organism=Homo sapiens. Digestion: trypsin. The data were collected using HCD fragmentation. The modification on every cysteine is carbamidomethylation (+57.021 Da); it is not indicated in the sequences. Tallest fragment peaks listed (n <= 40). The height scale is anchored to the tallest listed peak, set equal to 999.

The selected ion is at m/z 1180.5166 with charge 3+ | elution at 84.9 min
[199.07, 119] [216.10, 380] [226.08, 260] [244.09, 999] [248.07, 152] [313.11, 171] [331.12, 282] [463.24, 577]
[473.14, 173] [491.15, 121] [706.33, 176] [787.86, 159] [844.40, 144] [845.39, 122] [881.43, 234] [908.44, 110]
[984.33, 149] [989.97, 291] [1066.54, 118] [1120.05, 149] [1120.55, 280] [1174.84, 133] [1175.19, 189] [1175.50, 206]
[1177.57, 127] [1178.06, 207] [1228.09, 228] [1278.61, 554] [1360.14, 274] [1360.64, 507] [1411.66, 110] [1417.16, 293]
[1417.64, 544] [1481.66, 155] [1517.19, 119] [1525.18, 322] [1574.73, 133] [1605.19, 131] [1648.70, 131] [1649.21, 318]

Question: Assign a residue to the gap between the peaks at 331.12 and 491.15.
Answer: A residue mass of 160.03, that of cysteine (C) with carbamidomethylation, matches the observed gap of 160.03.

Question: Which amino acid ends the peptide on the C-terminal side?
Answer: Lysine (K)

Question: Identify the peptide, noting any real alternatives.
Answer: NESCSENYTTDFIYQLYSEEGKGVFDCRK (98%)

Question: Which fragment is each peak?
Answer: 216.10 (a2), 226.08 (b2-H2O), 244.09 (b2), 248.07 (internal SC), 313.11 (b3-H2O), 331.12 (b3), 463.24 (y3), 473.14 (b4-H2O), 491.15 (b4), 706.33 (y12^2), 787.86 (y13^2), 844.40 (y14^2), 881.43 (y7), 908.44 (y15^2), 984.33 (b8), 989.97 (y16^2), 1066.54 (y9), 1120.05 (y18^2), 1120.55 (y18^2+i), 1174.84 (p-NH3^3), 1177.57 (y19^2), 1178.06 (y19^2+i), 1228.09 (y20^2), 1278.61 (y21^2), 1360.14 (y22^2), 1360.64 (y22^2+i), 1411.66 (y12), 1417.16 (y23^2), 1481.66 (b25^2), 1525.18 (y25^2), 1574.73 (y13), 1605.19 (y26^2), 1648.70 (y27^2), 1649.21 (y27^2+i)

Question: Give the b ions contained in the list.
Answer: b2, b3, b4, b8 and b25.

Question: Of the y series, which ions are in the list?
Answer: y3, y7, y9, y12, y13, y14, y15, y16, y18, y19, y20, y21, y22, y23, y25, y26 and y27.